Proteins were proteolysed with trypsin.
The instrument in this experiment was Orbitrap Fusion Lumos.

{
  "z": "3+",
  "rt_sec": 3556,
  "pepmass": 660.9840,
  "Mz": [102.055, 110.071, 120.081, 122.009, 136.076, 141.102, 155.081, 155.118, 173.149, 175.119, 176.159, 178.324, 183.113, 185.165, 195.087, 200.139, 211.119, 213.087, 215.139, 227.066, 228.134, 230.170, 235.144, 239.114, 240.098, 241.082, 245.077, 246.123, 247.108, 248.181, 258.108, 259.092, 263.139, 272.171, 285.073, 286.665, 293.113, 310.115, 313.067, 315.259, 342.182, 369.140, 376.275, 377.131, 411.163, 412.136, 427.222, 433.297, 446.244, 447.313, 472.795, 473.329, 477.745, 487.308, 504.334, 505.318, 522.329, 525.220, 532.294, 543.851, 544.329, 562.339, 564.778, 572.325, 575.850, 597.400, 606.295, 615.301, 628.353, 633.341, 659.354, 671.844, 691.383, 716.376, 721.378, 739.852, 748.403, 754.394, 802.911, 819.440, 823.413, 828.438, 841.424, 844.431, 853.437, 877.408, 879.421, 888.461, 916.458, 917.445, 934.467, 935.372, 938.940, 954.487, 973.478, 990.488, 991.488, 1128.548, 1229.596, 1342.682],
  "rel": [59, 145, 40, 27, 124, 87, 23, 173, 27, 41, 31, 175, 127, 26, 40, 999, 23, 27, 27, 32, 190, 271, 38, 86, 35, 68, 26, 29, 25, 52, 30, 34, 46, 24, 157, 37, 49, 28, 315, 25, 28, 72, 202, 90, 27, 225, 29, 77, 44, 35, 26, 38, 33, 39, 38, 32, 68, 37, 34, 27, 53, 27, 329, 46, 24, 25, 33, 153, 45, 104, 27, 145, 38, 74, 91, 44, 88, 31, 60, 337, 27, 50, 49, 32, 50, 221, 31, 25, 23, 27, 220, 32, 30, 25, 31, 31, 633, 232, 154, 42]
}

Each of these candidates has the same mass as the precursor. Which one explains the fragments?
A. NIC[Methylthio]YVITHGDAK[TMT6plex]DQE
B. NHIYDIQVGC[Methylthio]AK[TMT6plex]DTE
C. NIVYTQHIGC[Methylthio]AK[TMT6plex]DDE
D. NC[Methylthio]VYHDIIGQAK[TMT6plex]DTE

A, that is, NIC[Methylthio]YVITHGDAK[TMT6plex]DQE.

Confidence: 0.99
Fragment annotation: 102.055 is imm(E); 110.071 is imm(H); 136.076 is imm(Y); 195.087 is internal HG; 200.139 is a_2; 211.119 is internal TH-CO; 215.139 is internal IT; 228.134 is b_2; 230.170 is tag ion; 235.144 is internal YV-CO; 239.114 is internal TH; 258.108 is y_2-H2O; 259.092 is y_2-NH3; 263.139 is internal YV; 285.073 is internal C[Methylthio]Y-CO; 310.115 is internal HGD; 313.067 is internal C[Methylthio]Y; 377.131 is b_3; 411.163 is internal THGD; 412.136 is internal C[Methylthio]YV; 525.220 is internal IC[Methylthio]YV; 544.329 is internal DAK[TMT6plex]; 564.778 is y_8(2+); 606.295 is y_9-H2O(2+); 615.301 is y_9(2+); 659.354 is internal DAK[TMT6plex]D; 671.844 is y_10(2+); 721.378 is y_11(2+); 748.403 is y_4; 802.911 is y_12(2+); 819.440 is y_5; 877.408 is y_13(2+); 916.458 is y_6-H2O; 917.445 is b_14(2+); 934.467 is y_6; 973.478 is y_7-H2O; 991.488 is y_7; 1128.548 is y_8; 1229.596 is y_9; 1342.682 is y_10